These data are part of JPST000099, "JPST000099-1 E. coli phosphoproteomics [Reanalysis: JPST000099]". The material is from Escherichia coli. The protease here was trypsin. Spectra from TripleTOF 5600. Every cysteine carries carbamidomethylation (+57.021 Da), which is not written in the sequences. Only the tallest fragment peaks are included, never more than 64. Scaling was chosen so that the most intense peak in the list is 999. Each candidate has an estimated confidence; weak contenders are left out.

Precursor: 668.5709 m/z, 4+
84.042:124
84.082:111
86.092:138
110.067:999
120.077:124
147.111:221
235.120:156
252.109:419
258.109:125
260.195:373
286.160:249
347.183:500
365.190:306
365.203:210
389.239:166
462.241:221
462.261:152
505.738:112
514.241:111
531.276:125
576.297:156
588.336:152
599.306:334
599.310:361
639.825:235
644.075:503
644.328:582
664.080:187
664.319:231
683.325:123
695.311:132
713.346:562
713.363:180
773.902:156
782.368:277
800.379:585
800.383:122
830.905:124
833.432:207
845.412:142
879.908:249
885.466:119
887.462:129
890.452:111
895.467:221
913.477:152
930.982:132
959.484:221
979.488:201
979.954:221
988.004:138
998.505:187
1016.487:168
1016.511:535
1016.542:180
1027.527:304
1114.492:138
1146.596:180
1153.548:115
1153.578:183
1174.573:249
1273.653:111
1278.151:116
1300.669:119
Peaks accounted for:
84.082: K-NH3 immonium
147.111: y1
235.120: PH internal
252.109: b2
258.109: QE internal
260.195: y2
286.160: y5-NH3++
347.183: b3-H2O
365.190: b3
389.239: y3
462.241: b4
505.738: b9-NH3++
531.276: FVFH internal
588.336: y5
599.306: b5
644.075: p-H3PO4++++
644.328: p-H3PO4++++ isotope
664.319: p-NH3++++
695.311: b19+++
713.346: b6
782.368: b7-H2O
800.379: b7
830.905: y16-H3PO4++
833.432: y8
845.412: y23+++
879.908: y16++
885.466: a8
887.462: y17-H3PO4++
895.467: b8-H2O
913.477: b8
930.982: y18-H3PO4++
959.484: y10-H3PO4
979.954: y18++
988.004: y19-H3PO4++
1016.511: y11-H3PO4
1027.527: b9
1114.492: y11
1153.548: y12-H3PO4
1174.573: b10
1273.653: b11
Match: HNLPHNSLNFVFHGGS(+79.97)GSTAQEIK
Confidence: 90%
Lower-ranked matches: HNLPHNSLNFVFHGGSGS(+79.97)TAQEIK 5%
Modified residues: phosphorylation on S16 | Molecular formula: C114H172N35O38P | Calculated monoisotopic mass: 2670.2340 Da | Error: +7.7 ppm | Matched intensity: 67% | Cleavages seen: 17 of 23 | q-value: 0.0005 | Protein match: Fructose-bisphosphate aldolase class 2 (fbaA, P0AB72) | Location: 253-276 | Protein's organism: Escherichia coli